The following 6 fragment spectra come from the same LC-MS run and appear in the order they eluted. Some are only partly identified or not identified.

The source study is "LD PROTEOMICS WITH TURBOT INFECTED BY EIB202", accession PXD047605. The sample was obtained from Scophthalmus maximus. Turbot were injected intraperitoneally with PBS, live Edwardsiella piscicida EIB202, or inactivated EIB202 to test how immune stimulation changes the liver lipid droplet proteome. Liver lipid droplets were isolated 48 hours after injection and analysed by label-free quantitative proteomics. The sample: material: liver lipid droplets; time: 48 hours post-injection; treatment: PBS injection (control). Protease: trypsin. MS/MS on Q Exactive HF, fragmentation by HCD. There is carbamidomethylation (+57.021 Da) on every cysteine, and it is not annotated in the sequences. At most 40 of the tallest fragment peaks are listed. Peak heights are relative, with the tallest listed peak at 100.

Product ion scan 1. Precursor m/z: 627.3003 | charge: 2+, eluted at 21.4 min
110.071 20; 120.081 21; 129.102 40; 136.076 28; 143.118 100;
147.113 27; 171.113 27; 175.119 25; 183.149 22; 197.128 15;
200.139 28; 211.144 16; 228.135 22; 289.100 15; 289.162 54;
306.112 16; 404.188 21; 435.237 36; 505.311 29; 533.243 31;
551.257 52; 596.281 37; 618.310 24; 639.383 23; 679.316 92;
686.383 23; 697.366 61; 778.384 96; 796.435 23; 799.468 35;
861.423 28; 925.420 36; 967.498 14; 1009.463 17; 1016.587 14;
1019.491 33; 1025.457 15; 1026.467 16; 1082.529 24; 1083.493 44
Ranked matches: {"GIGTM[Oxidation]VQFN[Deamidated]NR": "95%"}
Monoisotopic mass: 1252.5870 Da; Precursor mass error: -0.8 ppm; Intensity explained: 57%; Bonds covered: 9 of 10; Observed mass: 1252.586 Da
Assignments:
ion	m/z
y1	175.119
y2	289.162
y3	404.188
y4	551.257
y5	679.316
y6	778.384
y7	925.420
y8	1026.467
y9	1083.493
b2	171.113
b3	228.135
y7-CH4SO	861.423
y9-CH4SO	1019.491
y9-H2O^2	533.243
a2	143.118
a3	200.139
internal GTM[Oxidation]	306.112
F immonium	120.081

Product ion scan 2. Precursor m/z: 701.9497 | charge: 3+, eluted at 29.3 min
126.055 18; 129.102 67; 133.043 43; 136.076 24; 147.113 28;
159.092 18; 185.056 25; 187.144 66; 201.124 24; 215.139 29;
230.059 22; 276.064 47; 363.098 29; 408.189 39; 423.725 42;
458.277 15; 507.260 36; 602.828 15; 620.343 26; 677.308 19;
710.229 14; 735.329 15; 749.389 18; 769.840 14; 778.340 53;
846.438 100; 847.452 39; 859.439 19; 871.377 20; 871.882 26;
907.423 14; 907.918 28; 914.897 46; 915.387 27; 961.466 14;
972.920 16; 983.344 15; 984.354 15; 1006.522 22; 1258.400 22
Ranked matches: {"CDSWSDAANNDPEIVCTK, carrying a sodium ion in place of a proton (+21.982 Da) at an undetermined site": "90%"}
Observed mass: 2102.827 Da
Assignments:
ion	m/z
y1	147.113
y3	408.189
y4	507.260
y5	620.343
y6	749.389
y7	846.438
y7^2	423.725
y8	961.466
y14^2	778.340
y15^2	871.377
y16^2	914.897
b2	276.064
b3	363.098
b11	1258.400
y1-H2O	129.102
a1	133.043
W immonium	159.092
y15^2 13C	871.882

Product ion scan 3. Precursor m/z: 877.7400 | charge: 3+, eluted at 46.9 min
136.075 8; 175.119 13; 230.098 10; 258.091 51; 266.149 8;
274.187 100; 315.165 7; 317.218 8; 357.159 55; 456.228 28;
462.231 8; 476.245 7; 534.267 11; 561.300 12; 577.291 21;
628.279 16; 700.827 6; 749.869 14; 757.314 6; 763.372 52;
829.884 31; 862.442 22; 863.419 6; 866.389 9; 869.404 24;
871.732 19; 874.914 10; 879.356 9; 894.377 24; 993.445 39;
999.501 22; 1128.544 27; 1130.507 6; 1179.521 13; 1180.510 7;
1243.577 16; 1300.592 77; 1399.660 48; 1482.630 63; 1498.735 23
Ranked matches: {"QFYEEGKPFTCLDGSHSIPFDR selected as M+1": "55%", "other": "45%"}
Observed mass: 2630.198 Da (M+1 peak)
Assignments:
ion	m/z
y1	175.119
y4	534.267
y10	1130.507
y15^2	874.914
y15-NH3^2	866.389
prec-NH3^3	871.732
Y immonium	136.075

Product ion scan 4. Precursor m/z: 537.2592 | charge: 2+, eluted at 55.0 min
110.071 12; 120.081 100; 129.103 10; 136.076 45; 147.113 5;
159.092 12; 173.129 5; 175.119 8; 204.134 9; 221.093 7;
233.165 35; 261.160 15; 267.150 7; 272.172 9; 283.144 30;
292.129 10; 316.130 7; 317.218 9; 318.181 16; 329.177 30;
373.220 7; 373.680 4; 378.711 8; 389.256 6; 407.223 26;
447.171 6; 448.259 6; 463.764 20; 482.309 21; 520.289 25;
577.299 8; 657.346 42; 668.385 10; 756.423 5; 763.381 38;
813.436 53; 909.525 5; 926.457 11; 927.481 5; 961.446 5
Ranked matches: {"FYWEMLGK": "99%"}
Monoisotopic mass: 1072.5052 Da; Precursor mass error: -1.2 ppm; Intensity explained: 42%; Bonds covered: 6 of 7; Observed mass: 1072.504 Da
Assignments:
ion	m/z
y1	147.113
y2	204.134
y3	317.218
y4	448.259
y5	577.299
y6	763.381
y1-H2O	129.103
y6-NH3^2	373.680
a2	283.144
internal WE	316.130
internal WEM	447.171
F immonium	120.081
Y immonium	136.076
W immonium	159.092

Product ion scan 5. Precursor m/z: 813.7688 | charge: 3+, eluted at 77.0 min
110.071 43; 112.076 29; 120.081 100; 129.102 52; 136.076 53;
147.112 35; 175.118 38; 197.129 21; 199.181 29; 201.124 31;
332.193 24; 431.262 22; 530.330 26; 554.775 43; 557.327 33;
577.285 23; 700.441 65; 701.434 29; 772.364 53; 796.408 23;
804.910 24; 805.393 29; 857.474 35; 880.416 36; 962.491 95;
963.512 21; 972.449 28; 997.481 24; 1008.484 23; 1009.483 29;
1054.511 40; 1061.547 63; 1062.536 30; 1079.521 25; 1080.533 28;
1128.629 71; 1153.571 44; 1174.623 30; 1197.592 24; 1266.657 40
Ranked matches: {"CTVTGPGVGPTVAIGEELGLVVNAK selected as M+1": "90%"}
Monoisotopic mass: 2437.2887 Da; Intensity explained: 29%; Bonds covered: 8 of 24; Observed mass: 2438.285 Da (M+1 peak)
Assignments:
ion	m/z
y1	147.112
y3	332.193
y4	431.262
y5	530.330
y7	700.441
y11	1128.629
b8	772.364
b13	1197.592
y1-H2O	129.102
y2-NH3	201.124
b11-H2O	1009.483

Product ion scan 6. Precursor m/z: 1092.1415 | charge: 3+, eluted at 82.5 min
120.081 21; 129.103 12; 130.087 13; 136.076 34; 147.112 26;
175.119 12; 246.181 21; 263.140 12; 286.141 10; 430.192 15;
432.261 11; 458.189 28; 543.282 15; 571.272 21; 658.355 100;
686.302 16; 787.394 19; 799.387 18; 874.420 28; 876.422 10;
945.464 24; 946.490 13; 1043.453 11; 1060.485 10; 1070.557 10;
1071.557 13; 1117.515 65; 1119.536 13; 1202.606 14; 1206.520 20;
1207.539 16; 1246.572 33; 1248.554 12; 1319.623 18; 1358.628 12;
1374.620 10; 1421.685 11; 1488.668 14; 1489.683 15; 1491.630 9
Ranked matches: {"N[Deamidated]GDGLIDLDEYIGDMYNQEGDASEPEWVK selected as M+1": "90%"}
Monoisotopic mass: 3272.3979 Da; Intensity explained: 80%; Bonds covered: 20 of 28; Observed mass: 3273.403 Da (M+1 peak)
Assignments:
ion	m/z
y1	147.112
y2	246.181
y3	432.261
y5	658.355
y6	787.394
y7	874.420
y8	945.464
y9	1060.485
y10	1117.515
y11	1246.572
y12	1374.620
y13	1488.668
b5	458.189
b6	571.272
b7	686.302
b8	799.387
b10	1043.453
b11	1206.520
b12	1319.623
b14	1491.630
y1-H2O	129.103
y1-NH3	130.087
y4-H2O	543.282
b13-H2O	1358.628
a5	430.192
internal DGL	286.141
Y immonium	136.076
y13 13C	1489.683